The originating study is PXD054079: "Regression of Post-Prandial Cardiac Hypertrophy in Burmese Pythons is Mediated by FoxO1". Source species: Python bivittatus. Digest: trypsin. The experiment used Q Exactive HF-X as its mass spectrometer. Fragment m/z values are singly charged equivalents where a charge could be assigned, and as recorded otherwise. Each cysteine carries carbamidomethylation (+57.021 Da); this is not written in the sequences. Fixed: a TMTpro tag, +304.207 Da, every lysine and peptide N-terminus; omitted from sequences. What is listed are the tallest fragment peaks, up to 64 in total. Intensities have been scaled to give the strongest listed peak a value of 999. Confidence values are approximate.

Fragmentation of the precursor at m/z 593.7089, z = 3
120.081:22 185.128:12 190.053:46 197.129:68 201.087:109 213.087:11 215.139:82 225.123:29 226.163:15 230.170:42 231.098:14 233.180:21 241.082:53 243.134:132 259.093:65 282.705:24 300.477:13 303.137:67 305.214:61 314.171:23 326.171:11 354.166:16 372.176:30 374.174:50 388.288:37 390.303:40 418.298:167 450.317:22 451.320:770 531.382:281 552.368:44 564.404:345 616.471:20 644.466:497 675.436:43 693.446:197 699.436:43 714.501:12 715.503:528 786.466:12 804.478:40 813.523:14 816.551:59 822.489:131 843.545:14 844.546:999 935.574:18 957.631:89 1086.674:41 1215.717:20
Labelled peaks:
185.13 → LA internal
201.09 → AE internal
215.14 → EL-CO internal
225.12 → EL-H2O internal
226.16 → y1++
231.10 → EQ[Deamidated]-CO internal
241.08 → EQ[Deamidated]-H2O internal
243.13 → EL internal
259.09 → EQ[Deamidated] internal
282.71 → y2++
305.21 → whole tag
314.17 → LAE internal
354.17 → ELE-H2O internal
372.18 → ELE internal
390.30 → a1
418.30 → b1
451.32 → y1
531.38 → b2
564.40 → y2
616.47 → a3
644.47 → b3
675.44 → y3-H2O
693.45 → y3
715.50 → b4
804.48 → y4-H2O
816.55 → a5
822.49 → y4
844.55 → b5
935.57 → y5
957.63 → b6
1086.67 → b7
1215.72 → b8
Peptide: ILLAELEQ[Deamidated]LK
How sure: 99%
Alternative assignments: none
Formula: C70[13C]14H145N13[15N]4O23 | Cleavages seen: 9 of 9 | Protein match: Vimentin (VIM, A0A9F2NGZ5) | Residues: 121-130 | Neutral mass: 1778.105 Da